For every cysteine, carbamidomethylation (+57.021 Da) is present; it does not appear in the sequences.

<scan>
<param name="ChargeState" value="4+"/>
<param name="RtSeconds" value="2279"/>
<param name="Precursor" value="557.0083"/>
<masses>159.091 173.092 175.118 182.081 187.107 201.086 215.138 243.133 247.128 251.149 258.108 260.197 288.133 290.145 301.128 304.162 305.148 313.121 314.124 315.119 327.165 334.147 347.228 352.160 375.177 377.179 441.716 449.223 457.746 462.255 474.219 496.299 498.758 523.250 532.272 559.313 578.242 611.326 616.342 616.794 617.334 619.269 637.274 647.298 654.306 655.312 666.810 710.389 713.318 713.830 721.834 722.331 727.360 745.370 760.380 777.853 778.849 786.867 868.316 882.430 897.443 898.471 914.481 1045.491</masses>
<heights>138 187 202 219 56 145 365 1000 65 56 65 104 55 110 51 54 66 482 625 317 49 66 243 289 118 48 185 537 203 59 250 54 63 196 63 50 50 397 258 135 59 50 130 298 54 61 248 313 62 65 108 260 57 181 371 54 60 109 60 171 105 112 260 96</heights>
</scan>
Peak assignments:
y2 +LK	260.197
y3 +S	347.228
y4 +N(+0.98)	462.255
y5 +P	559.313
y7 +EG	745.370
y8 +H	882.430
y8(2+)	441.716
y9 +Y	1045.491
y9(2+)	523.250
y11(2+) +TW	666.810
b3(2+) +SKE	173.092
b4 +E	474.219
b5 +Y	637.274
y7-18	727.360
y12-18(2+)	721.834
y12-17(2+)	722.331
b3-18	327.165
b5-18	619.269
imm(W)	159.091
Rank 1: SKEEYQQTWYHEGPN(+0.98)SLK
P(correct): 99%
Competing matches: none
Precursor error: -1.4 ppm
Intensity explained: 25%
Taxon: Homo sapiens
Stretches of unproven order: S1-E3, T8-W9, E12-G13, L17-K18

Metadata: Sample from Homo sapiens. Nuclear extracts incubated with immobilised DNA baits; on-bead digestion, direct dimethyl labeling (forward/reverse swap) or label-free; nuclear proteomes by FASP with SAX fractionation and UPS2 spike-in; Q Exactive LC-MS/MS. Experimental condition: strain: K562; treatment: none (nuclear proteome); extract: nuclear extract, FASP digest; method: label-free, SAX fractionation; fraction: SAX pH 3. Proteins were digested with trypsin. How were the ions fragmented? By HCD.